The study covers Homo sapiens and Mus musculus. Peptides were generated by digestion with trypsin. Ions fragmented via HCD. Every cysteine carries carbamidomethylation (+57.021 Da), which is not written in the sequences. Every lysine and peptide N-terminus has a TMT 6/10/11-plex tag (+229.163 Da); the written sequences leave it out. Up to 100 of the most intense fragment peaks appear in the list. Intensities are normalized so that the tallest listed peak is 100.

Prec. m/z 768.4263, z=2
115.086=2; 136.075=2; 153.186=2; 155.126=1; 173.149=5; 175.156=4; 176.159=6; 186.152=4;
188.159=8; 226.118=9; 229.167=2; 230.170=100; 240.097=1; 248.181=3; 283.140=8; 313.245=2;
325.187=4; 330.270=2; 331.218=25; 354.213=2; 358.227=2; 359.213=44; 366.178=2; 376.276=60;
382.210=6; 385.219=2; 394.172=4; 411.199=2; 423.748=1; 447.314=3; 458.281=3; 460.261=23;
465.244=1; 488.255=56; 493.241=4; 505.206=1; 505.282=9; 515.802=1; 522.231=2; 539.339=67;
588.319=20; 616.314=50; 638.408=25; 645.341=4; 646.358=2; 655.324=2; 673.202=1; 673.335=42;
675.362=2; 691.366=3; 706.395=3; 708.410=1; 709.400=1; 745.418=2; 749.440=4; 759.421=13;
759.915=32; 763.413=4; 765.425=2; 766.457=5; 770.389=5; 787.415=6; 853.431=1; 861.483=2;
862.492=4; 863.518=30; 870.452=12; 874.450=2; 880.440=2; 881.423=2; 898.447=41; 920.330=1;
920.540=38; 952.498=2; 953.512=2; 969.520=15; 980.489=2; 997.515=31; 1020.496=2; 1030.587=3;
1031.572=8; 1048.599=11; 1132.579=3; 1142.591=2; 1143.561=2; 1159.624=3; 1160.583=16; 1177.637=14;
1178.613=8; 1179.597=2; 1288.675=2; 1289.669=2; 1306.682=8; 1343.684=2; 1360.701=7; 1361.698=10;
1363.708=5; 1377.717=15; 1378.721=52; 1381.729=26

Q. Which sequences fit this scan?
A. EEQGPQVYK - firm, 99%

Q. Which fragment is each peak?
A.
- 230.170: tag ion
- 539.339: y2
- 376.276: y1
- 488.255: b2
- 616.314: b3
- 359.213: b1
- 673.335: b4
- 898.447: b6
- 920.540: y6
- 759.915: parent-NH3++
- 997.515: b7
- 863.518: y5
- 331.218: a1
- 638.408: y3
- 460.261: a2
- 588.319: a3
- 1160.583: b8
- 969.520: a7
- 1177.637: y8
- 759.421: parent-H2O++
- 870.452: a6
- 1048.599: y7
- 226.118: internal-PQ
- 1031.572: y7-NH3
- 283.140: internal-QGP
- 382.210: internal-GPQV
- 770.389: b5
- 749.440: y4-NH3
- 645.341: a4
- 325.187: internal-PQV
- 1159.624: y8-H2O
- 1132.579: a8
- 411.199: internal-QGPQ
- 881.423: b6-NH3
- 655.324: b4-H2O
- 980.489: b7-NH3
- 880.440: b6-H2O
- 1143.561: b8-NH3
- 136.075: imm Y
- 423.748: y5-NH3++